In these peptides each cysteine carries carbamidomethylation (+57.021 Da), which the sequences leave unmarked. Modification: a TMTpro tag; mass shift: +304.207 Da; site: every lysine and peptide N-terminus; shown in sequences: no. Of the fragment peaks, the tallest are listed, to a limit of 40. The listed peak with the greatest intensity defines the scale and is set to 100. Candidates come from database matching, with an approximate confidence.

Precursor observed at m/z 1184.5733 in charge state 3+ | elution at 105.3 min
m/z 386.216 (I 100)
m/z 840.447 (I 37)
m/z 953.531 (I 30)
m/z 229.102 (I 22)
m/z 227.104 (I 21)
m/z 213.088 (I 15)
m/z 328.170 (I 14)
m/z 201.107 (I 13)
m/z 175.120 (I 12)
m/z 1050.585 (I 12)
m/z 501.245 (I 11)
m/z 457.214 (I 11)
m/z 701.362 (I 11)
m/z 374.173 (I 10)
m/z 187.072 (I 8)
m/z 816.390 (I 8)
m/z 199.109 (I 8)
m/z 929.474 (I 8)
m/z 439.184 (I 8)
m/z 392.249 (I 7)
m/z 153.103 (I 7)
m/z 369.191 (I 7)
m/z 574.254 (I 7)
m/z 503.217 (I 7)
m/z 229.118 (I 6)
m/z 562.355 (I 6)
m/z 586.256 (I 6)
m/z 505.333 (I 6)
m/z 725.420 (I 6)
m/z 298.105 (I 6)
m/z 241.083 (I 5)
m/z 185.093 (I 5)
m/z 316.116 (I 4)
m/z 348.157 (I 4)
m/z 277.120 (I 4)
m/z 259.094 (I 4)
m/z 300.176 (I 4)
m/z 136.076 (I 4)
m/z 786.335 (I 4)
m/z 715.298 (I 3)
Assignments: imm(Y) 136.076 | y1 175.120 | int(PD-CO) 185.093 | int(EG) 187.072 | int(EP-CO) 199.109 | int(PM-CO) 201.107 | int(PD) 213.088 | int(EP) 227.104 | int(PM) 229.102 | int(DL) 229.118 | int(EE-H2O) 241.083 | int(EE) 259.094 | int(EF) 277.120 | int(EEG-H2O) 298.105 | int(EEG) 316.116 | int(PMV) 328.170 | int(FEA) 348.157 | y3-NH3 369.191 | int(PEF) 374.173 | y3 386.216 | b1 392.249 | int(EPDP) 439.184 | int(DLPM) 457.214 | y4 501.245 | int(PEFE) 503.217 | b2 505.333 | b3 562.355 | int(PEFEA) 574.254 | int(PMVEE) 586.256 | y6 701.362 | int(PDPEFE) 715.298 | b4 725.420 | y7 816.390 | b5 840.447 | y8 929.474 | b6 953.531 | b7 1050.585
Best candidate: SLGYDLPMVEEGEPDPEFEAILDTVDPNR
Certainty: 90%
Mods: only the fixed ones
Theoretical neutral mass: 3550.6986 Da
Explained intensity: 97%
Bond coverage: 13 of 28
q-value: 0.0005
Precursor neutral mass: 3550.698 Da
Order taken from the database: M8-I21, T24-V25, P27-N28

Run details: Sample source (organism): Rattus norvegicus. Recorded for this sample: material: hippocampus; time: aged (70 weeks old at start); tmt mix: ethanol gavage and water gavage rats; fraction: 12. Digestion enzyme: trypsin. MS instrument: Q Exactive HF.